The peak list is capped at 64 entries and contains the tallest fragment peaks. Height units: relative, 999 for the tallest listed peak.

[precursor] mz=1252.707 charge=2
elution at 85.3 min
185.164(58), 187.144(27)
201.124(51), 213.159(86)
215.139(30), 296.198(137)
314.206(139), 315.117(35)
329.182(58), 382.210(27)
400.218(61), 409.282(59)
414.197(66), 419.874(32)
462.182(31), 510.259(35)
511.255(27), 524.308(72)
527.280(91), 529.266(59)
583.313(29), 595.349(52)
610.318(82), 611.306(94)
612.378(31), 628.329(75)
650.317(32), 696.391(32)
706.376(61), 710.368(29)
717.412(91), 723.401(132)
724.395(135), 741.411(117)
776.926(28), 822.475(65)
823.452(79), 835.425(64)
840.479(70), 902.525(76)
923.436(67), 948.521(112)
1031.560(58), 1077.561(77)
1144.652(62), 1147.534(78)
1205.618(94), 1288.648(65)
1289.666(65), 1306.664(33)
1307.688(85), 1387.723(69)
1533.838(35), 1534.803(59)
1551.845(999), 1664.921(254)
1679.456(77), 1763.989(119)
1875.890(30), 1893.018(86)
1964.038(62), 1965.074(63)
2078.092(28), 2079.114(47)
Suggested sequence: LVTLNAEVIPFYLEK(+57.02)LEQTVK
Probability: 90%
Modifications: carbamidomethylation on K15 | Monoisotopic mass: 2503.3938 Da | Bond coverage: 10 of 20 | Species: Drosophila melanogaster | Residues the ladder does not order: L1-V2, N5-A6, P10-Y12, L13-E14, L16-K21
Explained peaks: {"717.412": "y6", "902.525": "y7 +K(+57.02)", "1144.652": "y9 +LE", "1551.845": "y12 +PFY", "1664.921": "y13 +I", "1763.989": "y14 +V", "1893.018": "y15 +E", "2078.092": "y17 +NA", "213.159": "b2 +LV", "314.206": "b3 +T", "741.411": "b7", "840.479": "b8 +V", "1533.838": "y12-H2O", "1534.803": "y12-NH3", "296.198": "b3-H2O", "409.282": "b4-H2O", "524.308": "b5-NH3", "723.401": "b7-H2O", "822.475": "b8-H2O", "823.452": "b8-NH3", "185.164": "a2", "187.144": "internal TL-CO", "201.124": "internal VT", "215.139": "internal TL", "329.182": "internal TLN", "400.218": "internal TLNA", "414.197": "internal NAEV", "650.317": "internal PFYLE"}

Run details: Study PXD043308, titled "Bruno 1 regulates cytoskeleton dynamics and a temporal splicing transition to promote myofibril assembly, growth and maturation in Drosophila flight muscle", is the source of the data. The sample was sourced from Drosophila melanogaster. The digest was prepared with trypsin. Fragmentation by HCD; spectra measured on Q Exactive HF.